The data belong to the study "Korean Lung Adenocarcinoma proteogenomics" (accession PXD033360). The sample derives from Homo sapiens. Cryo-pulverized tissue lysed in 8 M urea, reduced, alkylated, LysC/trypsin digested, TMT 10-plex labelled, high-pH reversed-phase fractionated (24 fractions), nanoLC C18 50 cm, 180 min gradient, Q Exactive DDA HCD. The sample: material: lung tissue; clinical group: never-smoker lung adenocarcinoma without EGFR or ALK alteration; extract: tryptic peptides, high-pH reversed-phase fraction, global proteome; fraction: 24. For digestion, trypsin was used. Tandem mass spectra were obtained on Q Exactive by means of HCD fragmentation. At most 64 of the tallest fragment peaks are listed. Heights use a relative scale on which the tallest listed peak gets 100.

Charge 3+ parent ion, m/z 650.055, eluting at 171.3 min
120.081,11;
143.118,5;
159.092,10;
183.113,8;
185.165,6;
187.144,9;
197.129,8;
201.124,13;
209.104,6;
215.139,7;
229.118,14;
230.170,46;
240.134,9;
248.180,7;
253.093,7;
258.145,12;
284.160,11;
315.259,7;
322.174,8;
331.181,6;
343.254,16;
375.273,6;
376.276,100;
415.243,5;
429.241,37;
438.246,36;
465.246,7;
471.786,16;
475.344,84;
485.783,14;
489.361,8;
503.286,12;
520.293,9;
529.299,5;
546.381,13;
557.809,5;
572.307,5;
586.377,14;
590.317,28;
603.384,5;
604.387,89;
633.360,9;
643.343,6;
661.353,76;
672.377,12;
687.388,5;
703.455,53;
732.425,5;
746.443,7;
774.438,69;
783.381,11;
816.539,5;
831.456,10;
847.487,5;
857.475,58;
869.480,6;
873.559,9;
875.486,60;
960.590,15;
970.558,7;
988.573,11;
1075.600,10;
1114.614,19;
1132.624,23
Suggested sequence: (tmt)-LC(cam)SALTLSGLVEVK(tmt), 99%
Modifications: a TMT 6/10/11-plex tag on the N-terminus, carbamidomethylation on C2 and a TMT 6/10/11-plex tag on K14 | Monoisotopic mass: 1947.1480 Da | Explained intensity: 76% | Protein match: Anamorsin (CIAPIN1, Q6FI81) | Species: Homo sapiens | Precursor neutral mass: 1947.143 Da
Identified fragments: {"376.276": "y1", "604.387": "y3", "475.344": "y2", "661.353": "b4", "774.438": "b5", "875.486": "b6", "857.475": "b6-H2O", "703.455": "y4", "230.170": "tag ion", "590.317": "b3", "1132.624": "b9", "1114.614": "b9-H2O", "343.254": "b1", "960.590": "y7", "586.377": "y3-H2O", "229.118": "int(VE)", "201.124": "int(LS)", "503.286": "b2", "258.145": "int(LSG)", "988.573": "b7", "1075.600": "b8", "633.360": "a4", "873.559": "y6", "240.134": "int(LSG-H2O)", "187.144": "int(LT-CO)", "183.113": "int(LS-H2O)", "197.129": "int(LT-H2O)", "215.139": "int(LT)", "970.558": "b7-H2O", "315.259": "a1", "746.443": "a5", "643.343": "b4-H2O", "572.307": "b3-H2O", "816.539": "y5", "847.487": "a6"}